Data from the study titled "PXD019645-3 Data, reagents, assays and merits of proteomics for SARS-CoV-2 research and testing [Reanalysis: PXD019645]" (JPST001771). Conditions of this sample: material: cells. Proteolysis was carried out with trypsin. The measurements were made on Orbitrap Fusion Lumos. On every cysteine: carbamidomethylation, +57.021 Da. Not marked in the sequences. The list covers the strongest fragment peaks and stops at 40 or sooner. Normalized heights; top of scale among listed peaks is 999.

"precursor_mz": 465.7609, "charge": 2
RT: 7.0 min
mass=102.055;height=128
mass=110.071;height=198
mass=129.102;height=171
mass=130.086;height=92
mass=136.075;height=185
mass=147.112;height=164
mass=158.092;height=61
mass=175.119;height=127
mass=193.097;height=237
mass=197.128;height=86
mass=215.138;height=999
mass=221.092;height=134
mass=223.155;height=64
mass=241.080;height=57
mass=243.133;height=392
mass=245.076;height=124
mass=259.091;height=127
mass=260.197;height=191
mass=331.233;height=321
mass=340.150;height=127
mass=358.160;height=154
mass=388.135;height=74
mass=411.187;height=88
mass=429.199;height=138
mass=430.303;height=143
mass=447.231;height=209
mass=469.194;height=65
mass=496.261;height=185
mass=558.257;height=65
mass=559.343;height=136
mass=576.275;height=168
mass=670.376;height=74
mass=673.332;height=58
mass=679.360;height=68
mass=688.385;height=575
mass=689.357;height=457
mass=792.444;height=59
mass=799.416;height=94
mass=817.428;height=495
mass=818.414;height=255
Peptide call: LEEEVALK (near certain)
Mods: none
Molecular formula: C41H71N9O15
Calculated monoisotopic mass: 929.5070 Da
Intensity explained: 62%
Neutral mass: 929.507 Da
Residues whose order the peaks leave open: none
Annotation:
mass=102.055;height=128 = immonium E
mass=110.071;height=198 = ?
mass=129.102;height=171 = y1-H2O
mass=130.086;height=92 = y1-NH3
mass=136.075;height=185 = ?
mass=147.112;height=164 = y1
mass=158.092;height=61 = ?
mass=175.119;height=127 = ?
mass=193.097;height=237 = ?
mass=197.128;height=86 = ?
mass=215.138;height=999 = a2
mass=221.092;height=134 = ?
mass=223.155;height=64 = ?
mass=241.080;height=57 = EE-H2O internal
mass=243.133;height=392 = b2
mass=245.076;height=124 = ?
mass=259.091;height=127 = EE internal
mass=260.197;height=191 = y2
mass=331.233;height=321 = y3
mass=340.150;height=127 = EEV-H2O internal
mass=358.160;height=154 = EEV internal
mass=388.135;height=74 = EEE internal
mass=411.187;height=88 = ?
mass=429.199;height=138 = EEVA internal
mass=430.303;height=143 = y4
mass=447.231;height=209 = ?
mass=469.194;height=65 = ?
mass=496.261;height=185 = ?
mass=558.257;height=65 = ?
mass=559.343;height=136 = y5
mass=576.275;height=168 = ?
mass=670.376;height=74 = y6-H2O
mass=673.332;height=58 = ?
mass=679.360;height=68 = ?
mass=688.385;height=575 = y6
mass=689.357;height=457 = ?
mass=792.444;height=59 = ?
mass=799.416;height=94 = y7-H2O
mass=817.428;height=495 = y7
mass=818.414;height=255 = ?